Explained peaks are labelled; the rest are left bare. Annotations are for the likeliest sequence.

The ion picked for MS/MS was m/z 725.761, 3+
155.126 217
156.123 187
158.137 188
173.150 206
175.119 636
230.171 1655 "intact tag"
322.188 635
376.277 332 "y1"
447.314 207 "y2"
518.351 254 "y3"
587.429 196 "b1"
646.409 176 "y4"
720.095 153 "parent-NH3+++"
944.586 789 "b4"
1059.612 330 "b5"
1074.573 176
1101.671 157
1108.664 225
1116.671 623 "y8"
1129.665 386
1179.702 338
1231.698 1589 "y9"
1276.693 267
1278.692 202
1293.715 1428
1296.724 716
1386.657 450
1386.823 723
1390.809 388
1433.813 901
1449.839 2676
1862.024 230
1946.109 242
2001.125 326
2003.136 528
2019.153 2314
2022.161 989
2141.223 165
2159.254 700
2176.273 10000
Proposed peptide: [TMT6plex]-K[TMT6plex]LEDDRNSLQAAK[TMT6plex]
Estimated confidence: fairly confident, 90%
Lower-ranked matches: none
Mods: a TMT 6/10/11-plex tag on the N-terminus, a TMT 6/10/11-plex tag on K1 and a TMT 6/10/11-plex tag on K13; Formula: C85[13C]12H166N23[15N]3O29; Calculated mass: 2174.2628 Da; Intensity explained: 19%; Bonds covered: 7 of 12; Protein's organism: Homo sapiens; Measured neutral mass: 2174.261 Da; Order taken from the database: L2-D4, R6-L9

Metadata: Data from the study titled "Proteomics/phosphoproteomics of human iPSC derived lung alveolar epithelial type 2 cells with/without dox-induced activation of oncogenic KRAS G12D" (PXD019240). This one is from Homo sapiens. Experimental condition: strain: iPSC line with NKX2-1 GFP and SFTPC tdTomato reporters; material: iPSC-derived alveolar epithelial type 2 cells; genotype: doxycycline-inducible KRAS G12D in AAVS1; extract: whole proteome; tmt mix: doxycycline vs vehicle. Enzyme: trypsin. Data were collected on Q Exactive HF-X. Peaks come from MaxQuant's processed lists, in which most multiply charged fragments are given as 1+.